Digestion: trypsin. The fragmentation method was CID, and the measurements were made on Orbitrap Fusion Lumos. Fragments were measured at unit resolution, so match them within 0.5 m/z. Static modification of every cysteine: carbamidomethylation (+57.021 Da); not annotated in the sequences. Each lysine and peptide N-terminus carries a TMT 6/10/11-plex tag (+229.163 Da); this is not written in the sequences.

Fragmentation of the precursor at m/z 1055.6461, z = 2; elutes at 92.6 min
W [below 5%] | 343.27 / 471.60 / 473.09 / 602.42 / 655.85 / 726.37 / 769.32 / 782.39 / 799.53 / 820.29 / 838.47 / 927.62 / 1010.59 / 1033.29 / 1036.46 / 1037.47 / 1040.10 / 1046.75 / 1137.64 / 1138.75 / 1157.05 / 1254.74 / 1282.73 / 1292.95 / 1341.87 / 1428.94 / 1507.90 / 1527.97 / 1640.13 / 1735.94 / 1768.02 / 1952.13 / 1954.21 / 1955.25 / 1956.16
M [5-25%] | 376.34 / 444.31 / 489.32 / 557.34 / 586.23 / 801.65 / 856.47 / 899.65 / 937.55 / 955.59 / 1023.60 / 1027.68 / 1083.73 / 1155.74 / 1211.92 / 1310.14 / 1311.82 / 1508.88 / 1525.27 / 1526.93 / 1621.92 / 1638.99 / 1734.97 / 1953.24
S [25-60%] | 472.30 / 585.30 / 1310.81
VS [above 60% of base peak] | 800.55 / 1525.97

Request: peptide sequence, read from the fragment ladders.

For the precursor at m/z 1055.6461 in charge state 2+, the neutral mass is 2109.278 Da.

y series, read from the C-terminus, beginning at water plus a proton (19.018):
y1 376.34: +357.32 = K(+229.16)
y2 489.32: +112.98 = L/I
y3 602.42: +113.10 = L/I
y5 800.55: +198.13 = possibly P + T, or V + V
y6 899.65: +99.10 = V
y7 1027.68: +128.03 = Q
y8 1155.74: +128.06 = Q
y9 1254.74: +99.00 = V
y10 1341.87: +87.13 = S
y11 1428.94: +87.07 = S
y12 1525.97: +97.03 = P
y13 1638.99: +113.02 = L/I
y14 1768.02: +129.03 = E
Last y ion to whole peptide (MH+): 342.26 = L/I with the terminal +229.16

b ions, from the N-terminus, starting at a proton (1.007):
b1 343.27: +342.26 = L/I with the terminal +229.16
b2 472.30: +129.03 = E
b3 585.30: +113.00 = L/I
b5 769.32: +184.02 = possibly A + L/I, or P + S
b6 856.47: +87.15 = S
b7 955.59: +99.12 = V
b8 1083.73: +128.14 = Q
b10 1310.81: +227.08 = possibly A + R, or L/I + N, or Q + V
b ion 1621.92: +311.11 = residues not identified by this step
b ion 1734.97: +113.05 = L/I
Delta (MH+ - H2O - last b): 357.30 = K(+229.16)

So far the sequence reads LELPSSVQQV[198.13 Da]LLK, with masses in place of the unread parts. Leu and Ile weigh the same, so both are written L.

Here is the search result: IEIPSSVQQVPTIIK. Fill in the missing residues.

PT weighs 198.100, for the gap of 198.13.
Whole peptide: calculated 2109.281 Da, measured 2109.278.

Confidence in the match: confident, 99%
Peaks accounted for: 376.34 y1, 489.32 y2, 602.42 y3, 800.55 y5, 899.65 y6, 1027.68 y7, 1155.74 y8, 1254.74 y9, 1341.87 y10, 1428.94 y11, 1525.97 y12, 1638.99 y13, 1768.02 y14, 343.27 b1, 472.30 b2, 585.30 b3, 769.32 b5, 856.47 b6, 955.59 b7, 1083.73 b8, 1310.81 b10, 1621.92 b13, 1734.97 b14, 1010.59 y7-NH3, 1137.64 y8-H2O, 1138.75 y8-NH3, 1507.90 y12-H2O, 838.47 b6-H2O, 937.55 b7-H2O, 444.31 a2, 557.34 a3, 927.62 a7, 1282.73 a10, 1046.75 precursor-H2O²⁺, 586.23 b3 iso1, 801.65 y5 iso1, 1311.82 b10 iso1, 1526.93 y12 iso1, 1640.13 y13 iso1, 1735.94 b14 iso1